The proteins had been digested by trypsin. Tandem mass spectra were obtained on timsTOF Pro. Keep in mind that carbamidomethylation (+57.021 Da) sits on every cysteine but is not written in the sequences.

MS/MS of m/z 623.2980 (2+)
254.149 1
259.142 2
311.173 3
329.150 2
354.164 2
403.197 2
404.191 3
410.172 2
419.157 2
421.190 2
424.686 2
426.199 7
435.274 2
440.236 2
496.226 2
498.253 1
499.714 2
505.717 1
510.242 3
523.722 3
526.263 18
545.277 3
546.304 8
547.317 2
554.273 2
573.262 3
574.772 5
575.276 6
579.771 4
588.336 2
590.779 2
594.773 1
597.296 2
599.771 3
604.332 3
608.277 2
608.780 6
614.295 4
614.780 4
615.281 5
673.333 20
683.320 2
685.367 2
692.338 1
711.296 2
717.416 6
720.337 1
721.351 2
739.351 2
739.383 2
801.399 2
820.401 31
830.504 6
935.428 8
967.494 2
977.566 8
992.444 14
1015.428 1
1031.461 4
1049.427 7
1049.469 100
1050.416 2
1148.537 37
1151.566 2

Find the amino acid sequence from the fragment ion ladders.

Given a precursor m/z of 623.2980 and a charge of 2+, the neutral mass equals 1244.581 Da.

y ions, from the C-terminus, starting at water plus a proton (19.018):
y? 526.263: +507.245 = residues left unassigned
y? 673.333: +147.070 = F
y? 820.401: +147.068 = F
y? 935.428: +115.027 = D
y? 992.444: +57.016 = G
y? 1049.469: +57.025 = G
y? 1148.537: +99.068 = V
Spacing between the final y ion and MH+: 97.05 = P

The b-ion series, read from the N-terminus, with a start of 1.007 (one proton):
b? 254.149: +253.142 = a gap, perhaps P + R
b? 311.173: +57.024 = G
b? 426.199: +115.026 = D
b? 573.262: +147.063 = F
b? 720.337: +147.075 = F
From the last b ion to the whole peptide (MH+ - H2O): 507.24 = residues left unassigned

Result: PVGGDFF{507.245}, incomplete where a mass is shown.

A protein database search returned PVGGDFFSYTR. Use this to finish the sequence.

SYTR accounts for the 507.245 gap (calc. 507.244).
Total: 1244.583 Da calculated, 1244.581 Da from the precursor.

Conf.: firm
Explained peaks: 254.149: b3; 259.142: y2-17; 311.173: b4; 410.172: internal DFF; 426.199: b5; 526.263: y4; 573.262: b6; 574.772: y10^2; 575.276: y10^2 13C; 614.295: precursor-18^2; 673.333: y5; 692.338: a7; 720.337: b7; 820.401: y6; 935.428: y7; 992.444: y8; 1031.461: y9-18; 1049.469: y9; 1148.537: y10